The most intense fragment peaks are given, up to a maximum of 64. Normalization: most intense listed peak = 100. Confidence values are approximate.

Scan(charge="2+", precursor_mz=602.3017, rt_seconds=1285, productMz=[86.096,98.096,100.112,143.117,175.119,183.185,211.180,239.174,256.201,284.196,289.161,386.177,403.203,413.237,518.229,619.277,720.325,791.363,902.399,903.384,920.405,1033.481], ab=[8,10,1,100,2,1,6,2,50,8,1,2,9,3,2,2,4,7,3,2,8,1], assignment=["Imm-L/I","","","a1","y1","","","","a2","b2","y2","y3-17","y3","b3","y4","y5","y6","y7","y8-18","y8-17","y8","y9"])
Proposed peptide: (+57.02)-ILEATTDNNR
Estimated confidence: 85%
Other candidates: none
Modifications: carbamidomethylation on the N-terminus | Formula: C48H82N16O20 | Calculated monoisotopic mass: 1202.5891 Da | Intensity explained: 91% | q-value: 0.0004 | Observed mass: 1202.589 Da | Order taken from the database: none

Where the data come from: Sample conditions: genotype: wild type. Proteins were subjected to digestion with trypsin. Fragmentation = HCD.